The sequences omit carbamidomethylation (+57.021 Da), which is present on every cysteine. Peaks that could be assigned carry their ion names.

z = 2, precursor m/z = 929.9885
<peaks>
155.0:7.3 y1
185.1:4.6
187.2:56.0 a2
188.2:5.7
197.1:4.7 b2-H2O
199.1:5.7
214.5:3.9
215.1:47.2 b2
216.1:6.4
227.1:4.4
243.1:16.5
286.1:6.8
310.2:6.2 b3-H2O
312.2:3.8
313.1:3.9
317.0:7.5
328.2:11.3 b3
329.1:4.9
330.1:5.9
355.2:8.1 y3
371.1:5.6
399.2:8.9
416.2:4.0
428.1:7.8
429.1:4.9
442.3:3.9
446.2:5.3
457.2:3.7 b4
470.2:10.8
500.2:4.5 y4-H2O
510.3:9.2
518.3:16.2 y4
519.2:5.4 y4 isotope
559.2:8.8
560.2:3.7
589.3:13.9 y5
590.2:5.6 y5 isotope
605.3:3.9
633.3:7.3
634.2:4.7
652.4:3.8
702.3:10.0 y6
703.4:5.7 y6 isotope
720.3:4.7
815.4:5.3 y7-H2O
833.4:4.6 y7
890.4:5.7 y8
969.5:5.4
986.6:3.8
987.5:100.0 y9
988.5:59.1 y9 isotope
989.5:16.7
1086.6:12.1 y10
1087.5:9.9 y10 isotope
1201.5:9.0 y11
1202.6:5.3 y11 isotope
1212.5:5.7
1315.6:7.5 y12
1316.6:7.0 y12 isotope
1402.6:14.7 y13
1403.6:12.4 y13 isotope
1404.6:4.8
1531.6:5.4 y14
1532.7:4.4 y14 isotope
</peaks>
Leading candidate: TILESNDVPGMLAYSLK(+8)
Confidence in the match: 0.99
Modified residues: a heavy SILAC label on K17
Precursor mass error: -0.7 ppm
Bonds covered: 14 of 16
Source protein: 26S proteasome non-ATPase regulatory subunit 1 (PSMD1, Q99460)
Precursor neutral mass: 1857.962 Da
Order not shown by the fragments: T1-I2, S15-L16

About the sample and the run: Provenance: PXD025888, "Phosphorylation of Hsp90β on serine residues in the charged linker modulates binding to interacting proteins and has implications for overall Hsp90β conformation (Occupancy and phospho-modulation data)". Organism of origin: Homo sapiens. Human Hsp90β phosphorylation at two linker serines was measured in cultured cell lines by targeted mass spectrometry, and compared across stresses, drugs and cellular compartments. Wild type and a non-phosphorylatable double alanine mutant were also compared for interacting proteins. Recorded on Orbitrap Fusion. Fragment tolerance: 0.5 m/z.